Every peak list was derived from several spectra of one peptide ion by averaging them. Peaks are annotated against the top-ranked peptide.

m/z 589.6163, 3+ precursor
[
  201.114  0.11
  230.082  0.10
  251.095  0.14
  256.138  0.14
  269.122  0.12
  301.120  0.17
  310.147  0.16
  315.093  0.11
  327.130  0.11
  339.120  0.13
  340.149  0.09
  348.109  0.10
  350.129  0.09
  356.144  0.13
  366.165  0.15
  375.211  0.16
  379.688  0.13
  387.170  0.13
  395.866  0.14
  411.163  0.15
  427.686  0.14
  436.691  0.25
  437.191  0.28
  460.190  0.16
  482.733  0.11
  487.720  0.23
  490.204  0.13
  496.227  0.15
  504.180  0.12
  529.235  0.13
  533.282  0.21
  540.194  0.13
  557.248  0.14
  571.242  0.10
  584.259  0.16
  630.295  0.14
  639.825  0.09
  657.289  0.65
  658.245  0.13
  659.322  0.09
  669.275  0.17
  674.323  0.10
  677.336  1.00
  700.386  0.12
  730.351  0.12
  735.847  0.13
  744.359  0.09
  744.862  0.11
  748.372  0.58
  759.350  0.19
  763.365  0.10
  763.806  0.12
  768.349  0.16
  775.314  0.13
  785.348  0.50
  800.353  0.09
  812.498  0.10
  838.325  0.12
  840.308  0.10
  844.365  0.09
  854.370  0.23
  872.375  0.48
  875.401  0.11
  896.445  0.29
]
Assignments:
301.120: int(HY)
366.165: b3
375.211: y3
427.686: b7-H2O^2+
436.691: b7^2+
437.191: b7^2+ isotope
482.733: y10-H2O^2+
529.235: b4
533.282: y5
657.289: b5
659.322: y7-H2O
677.336: y7
730.351: y8-H2O
748.372: y8
785.348: b6
854.370: b7-H2O
872.375: b7
Sequence: DLHYQQSFASGGTEVK (99%)
Molecular formula: C77H115N21O27; Residues the ladder does not order: D1-H3, S10-G11, G12-T13, E14-K16

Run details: The sample was taken from Zea mays. MS2 fragmentation method: CID.